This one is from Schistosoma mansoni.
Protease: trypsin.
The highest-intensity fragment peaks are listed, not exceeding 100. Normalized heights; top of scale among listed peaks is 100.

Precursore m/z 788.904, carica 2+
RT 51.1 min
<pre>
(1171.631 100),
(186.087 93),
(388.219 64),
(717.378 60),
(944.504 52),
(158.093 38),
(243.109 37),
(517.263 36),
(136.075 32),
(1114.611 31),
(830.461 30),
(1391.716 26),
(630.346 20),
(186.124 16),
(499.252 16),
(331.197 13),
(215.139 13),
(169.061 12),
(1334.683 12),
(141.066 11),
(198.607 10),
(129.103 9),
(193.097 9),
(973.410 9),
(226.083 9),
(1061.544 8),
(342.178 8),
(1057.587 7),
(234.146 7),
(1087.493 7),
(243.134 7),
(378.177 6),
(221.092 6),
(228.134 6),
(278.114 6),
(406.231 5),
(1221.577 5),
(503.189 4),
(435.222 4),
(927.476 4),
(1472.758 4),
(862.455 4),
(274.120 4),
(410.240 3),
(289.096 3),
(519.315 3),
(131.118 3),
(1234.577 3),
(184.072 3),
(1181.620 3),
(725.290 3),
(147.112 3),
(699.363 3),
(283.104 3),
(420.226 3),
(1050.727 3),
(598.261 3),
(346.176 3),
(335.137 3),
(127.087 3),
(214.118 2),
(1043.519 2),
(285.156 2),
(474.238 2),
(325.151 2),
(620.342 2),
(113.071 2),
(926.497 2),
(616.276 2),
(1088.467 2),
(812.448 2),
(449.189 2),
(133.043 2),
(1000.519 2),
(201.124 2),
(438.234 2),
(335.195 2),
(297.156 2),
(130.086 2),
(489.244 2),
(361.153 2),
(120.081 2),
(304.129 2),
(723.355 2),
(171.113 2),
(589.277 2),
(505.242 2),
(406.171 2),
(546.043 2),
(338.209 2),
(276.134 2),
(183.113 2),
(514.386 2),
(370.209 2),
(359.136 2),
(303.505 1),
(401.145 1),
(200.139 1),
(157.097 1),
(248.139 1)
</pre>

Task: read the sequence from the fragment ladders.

From precursor m/z 788.904 and charge 2+, the neutral mass comes to 1575.793 Da.

y ladder, read from the C-terminal end, beginning with water plus a proton (19.018):
y1 147.112: +128.094 = K
y2 234.146: +87.034 = S
y3 331.197: +97.051 = P
y4 388.219: +57.022 = G
y5 517.263: +129.044 = E
y6 630.346: +113.083 = L/I
y7 717.378: +87.032 = S
y8 830.461: +113.083 = L/I
y9 944.504: +114.043 = N
y10 1057.587: +113.083 = L/I
y11 1114.611: +57.024 = G
y12 1171.631: +57.020 = G
y13 1334.683: +163.052 = Y
y14 1391.716: +57.033 = G
Beyond the last y ion, up to the whole peptide (MH+): 185.08 = a gap, perhaps A + N, or G + Q

For the b series, read from the N-terminus and start from a proton (1.007):
b2 186.087: +185.080 = a gap, perhaps A + N, or G + Q
b3 243.109: +57.022 = G
b4 406.171: +163.062 = Y

That gives <185.080>GYGGLNLSLEGPSK; these steps do not settle the rest. L stands for leucine or isoleucine, which have the same mass.

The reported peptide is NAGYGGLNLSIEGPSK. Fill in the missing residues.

185.080 Da is NA, whose residues add up to 185.080.
Its calculated mass is 1575.789 Da, and the precursor gives 1575.793.

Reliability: 99%
Peak identities: 129.103: y(1)-H2O; 130.086: y(1)-NH3; 136.075: imm(Y); 147.112: y(1); 158.093: a(2); 169.061: b(2)-NH3; 171.113: internal-GL; 183.113: internal-LS-H2O; 186.087: b(2); 193.097: internal-GY-CO; 200.139: internal-LN-CO; 201.124: internal-LS; 215.139: internal-IE-CO; 221.092: internal-GY; 226.083: b(3)-NH3; 228.134: internal-LN; 234.146: y(2); 243.109: b(3); 243.134: internal-IE; 278.114: internal-GYG; 285.156: internal-GLN; 331.197: y(3); 335.137: internal-GYGG; 342.178: internal-GGLN; 370.209: y(4)-H2O; 378.177: a(4); 388.219: y(4); 406.171: b(4); 499.252: y(5)-H2O; 503.189: b(6)-NH3; 517.263: y(5); 616.276: b(7)-NH3; 630.346: y(6); 699.363: y(7)-H2O; 717.378: y(7); 812.448: y(8)-H2O; 830.461: y(8); 926.497: y(9)-H2O; 927.476: y(9)-NH3; 944.504: y(9); 1043.519: b(11)-NH3; 1057.587: y(10); 1114.611: y(11); 1171.631: y(12); 1334.683: y(13); 1391.716: y(14)